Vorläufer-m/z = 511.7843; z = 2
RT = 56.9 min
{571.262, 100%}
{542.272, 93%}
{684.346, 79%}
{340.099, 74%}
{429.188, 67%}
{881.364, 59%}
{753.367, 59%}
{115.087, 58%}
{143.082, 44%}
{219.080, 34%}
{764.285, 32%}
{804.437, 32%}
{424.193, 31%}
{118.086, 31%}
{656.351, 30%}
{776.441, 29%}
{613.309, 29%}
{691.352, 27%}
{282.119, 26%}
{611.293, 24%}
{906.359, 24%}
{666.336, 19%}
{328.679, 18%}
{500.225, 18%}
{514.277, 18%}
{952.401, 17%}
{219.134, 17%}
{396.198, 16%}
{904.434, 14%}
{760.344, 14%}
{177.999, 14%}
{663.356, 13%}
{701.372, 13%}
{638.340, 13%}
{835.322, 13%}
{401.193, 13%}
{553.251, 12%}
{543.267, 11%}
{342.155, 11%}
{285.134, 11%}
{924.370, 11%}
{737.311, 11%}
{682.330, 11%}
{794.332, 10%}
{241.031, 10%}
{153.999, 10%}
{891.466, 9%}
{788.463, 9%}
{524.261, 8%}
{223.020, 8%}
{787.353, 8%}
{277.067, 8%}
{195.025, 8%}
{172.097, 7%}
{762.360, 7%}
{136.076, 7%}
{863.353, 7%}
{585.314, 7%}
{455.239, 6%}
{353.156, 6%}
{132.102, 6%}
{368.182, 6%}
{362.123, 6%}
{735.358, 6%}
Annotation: {"y1": 132.102, "y2": 219.134, "y7": 788.463, "b6": 691.352, "b7": 804.437, "b8": 891.466, "a6": 663.356, "a7": 776.441, "Imm-Y": 136.076}
Match: YATRQAISL
Conf.: 80%
Other candidates: YM[+15.9949]IPLGLSI (10%)

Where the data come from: The origin of the sample is Homo sapiens. Conditions of this sample: strain: CD4.221 HLA-C*03:03 transfectant; material: B cell line cells; treatment: HIV-1 NL4-3 infection; extract: HLA class I-bound peptides (W6/32 immunoprecipitation). No protease was added before measurement. Acquisition was done on Orbitrap Fusion Lumos.